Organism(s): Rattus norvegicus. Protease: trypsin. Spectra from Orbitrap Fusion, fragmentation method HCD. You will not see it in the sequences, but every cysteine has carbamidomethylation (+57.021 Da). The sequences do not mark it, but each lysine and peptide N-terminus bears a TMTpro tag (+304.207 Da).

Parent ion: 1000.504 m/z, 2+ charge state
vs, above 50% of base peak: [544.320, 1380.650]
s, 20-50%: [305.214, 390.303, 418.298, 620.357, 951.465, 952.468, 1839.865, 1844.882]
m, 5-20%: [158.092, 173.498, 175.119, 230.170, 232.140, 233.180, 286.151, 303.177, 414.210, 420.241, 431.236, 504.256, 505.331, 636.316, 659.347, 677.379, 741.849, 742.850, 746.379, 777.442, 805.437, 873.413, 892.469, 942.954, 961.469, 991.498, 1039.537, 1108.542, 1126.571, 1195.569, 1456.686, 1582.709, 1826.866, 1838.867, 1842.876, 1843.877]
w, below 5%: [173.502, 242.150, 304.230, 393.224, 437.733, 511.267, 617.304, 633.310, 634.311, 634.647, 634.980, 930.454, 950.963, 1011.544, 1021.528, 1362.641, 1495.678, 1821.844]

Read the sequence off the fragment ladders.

The precursor m/z of 1000.504 at charge 2+ translates to a neutral mass of 1998.993 Da.

The y-ion series, read from the C-terminus, with a start of 19.018 (water plus a proton):
y1 175.119: +156.101 = R
y2 232.140: +57.021 = G
y3 303.177: +71.037 = A
y4 431.236: +128.059 = Q
y5 544.320: +113.084 = L/I
y6 659.347: +115.027 = D
y7 746.379: +87.032 = S
y9 961.469: +215.090 = possibly N + T, or Q + S (order not shown)
y10 1108.542: +147.073 = F
y11 1195.569: +87.027 = S
y13 1380.650: +185.081 = possibly A + N, or G + Q (order not shown)
y14 1495.678: +115.028 = D
y15 1582.709: +87.031 = S
Intact peptide (MH+) less the final y ion: 417.29 = L/I with the terminal +304.21

The b series is read from the N-terminus and starts from a proton (1.007):
b1 418.298: +417.291 = L/I with the terminal +304.21
b2 505.331: +87.033 = S
b3 620.357: +115.026 = D
b4 677.379: +57.022 = G
b5 805.437: +128.058 = Q
b6 892.469: +87.032 = S
b7 1039.537: +147.068 = F
b8 1126.571: +87.034 = S
b ion 1456.686: +330.115 = an unassigned stretch

Between the cleavages of b 1126.571 and y 746.379, by the precursor mass: 128.06 = Q

Sequence matched: LSDGQSFSQSDLQAGR (theoretical mass 1998.993 Da). Note that the steps do not separate L from I.

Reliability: 0.99
Peak identities: 158.092 [y1-17], 175.119 [y1], 232.140 [y2], 242.150 [LQ internal], 286.151 [y3-17], 303.177 [y3], 305.214 [tag ion], 390.303 [a1], 414.210 [y4-17], 418.298 [b1], 431.236 [y4], 505.331 [b2], 544.320 [y5], 620.357 [b3], 659.347 [y6], 677.379 [b4], 746.379 [y7], 777.442 [a5], 805.437 [b5], 892.469 [b6], 961.469 [y9], 991.498 [precursor-18^2+], 1011.544 [a7], 1021.528 [b7-18], 1039.537 [b7], 1108.542 [y10], 1126.571 [b8], 1195.569 [y11], 1362.641 [y13-18], 1380.650 [y13], 1456.686 [b11], 1495.678 [y14], 1582.709 [y15]